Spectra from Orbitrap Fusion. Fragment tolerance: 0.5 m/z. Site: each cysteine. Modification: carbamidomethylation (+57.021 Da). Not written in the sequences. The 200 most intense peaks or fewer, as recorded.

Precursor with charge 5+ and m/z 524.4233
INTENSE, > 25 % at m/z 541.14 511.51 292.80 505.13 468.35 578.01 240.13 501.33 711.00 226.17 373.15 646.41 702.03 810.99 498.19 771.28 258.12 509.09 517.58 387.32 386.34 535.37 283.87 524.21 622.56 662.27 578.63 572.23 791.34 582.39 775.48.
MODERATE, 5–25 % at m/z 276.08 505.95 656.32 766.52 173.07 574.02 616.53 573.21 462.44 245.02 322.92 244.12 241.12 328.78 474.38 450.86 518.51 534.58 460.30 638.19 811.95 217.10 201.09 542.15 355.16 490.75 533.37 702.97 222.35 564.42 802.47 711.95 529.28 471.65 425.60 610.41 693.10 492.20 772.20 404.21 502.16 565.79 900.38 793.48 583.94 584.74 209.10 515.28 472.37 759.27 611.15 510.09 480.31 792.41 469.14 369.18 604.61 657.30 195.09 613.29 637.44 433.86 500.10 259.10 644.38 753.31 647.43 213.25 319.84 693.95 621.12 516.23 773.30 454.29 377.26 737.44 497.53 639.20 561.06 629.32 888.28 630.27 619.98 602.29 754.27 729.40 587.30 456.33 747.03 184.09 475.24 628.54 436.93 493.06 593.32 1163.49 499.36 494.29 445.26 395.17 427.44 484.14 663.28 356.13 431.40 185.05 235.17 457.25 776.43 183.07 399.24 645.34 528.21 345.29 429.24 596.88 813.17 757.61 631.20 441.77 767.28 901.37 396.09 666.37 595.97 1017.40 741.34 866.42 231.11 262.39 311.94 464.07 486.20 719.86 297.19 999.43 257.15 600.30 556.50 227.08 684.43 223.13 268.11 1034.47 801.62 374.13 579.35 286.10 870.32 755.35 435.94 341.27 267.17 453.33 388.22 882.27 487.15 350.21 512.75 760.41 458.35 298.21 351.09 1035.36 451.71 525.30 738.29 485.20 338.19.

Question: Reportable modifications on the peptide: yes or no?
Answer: Yes. On the peptide: phosphorylation on S5.

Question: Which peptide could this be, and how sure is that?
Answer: DKEVS[+79.9663]DDEAEEKEDKEEEKEK [very strong, 99%]

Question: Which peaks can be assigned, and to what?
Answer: b2-H2O = 226.17, b2 = 244.12, y4 2+ = 267.17, y2 = 276.08, b3 = 373.15, b3 iso1 = 374.13, y3 = 404.21, b4 = 472.37, p-H3PO4 5+ = 505.13, y12 3+ = 517.58, y4 = 533.37, y13 3+ or b5-H3PO4 = 541.14, y10 2+ = 646.41, y5 = 662.27, y5 iso1 = 663.28, y11 2+ = 711.00, b7-H3PO4 = 771.28, b7-H3PO4 iso1 = 772.20, y12 2+ = 775.48, y6 = 791.34, y6 iso1 = 792.41, b14-H3PO4 2+ = 801.62, y13 2+ = 810.99, b8-H3PO4 = 900.38, b8-H3PO4 iso1 = 901.37, y8 = 1034.47, y9 = 1163.49

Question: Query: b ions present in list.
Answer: b2, b3 and b4.

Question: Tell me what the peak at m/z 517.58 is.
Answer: m/z 517.58 corresponds to y12 3+, i.e. the last 12 residues (EEKEDKEEEKEK), charge 3+.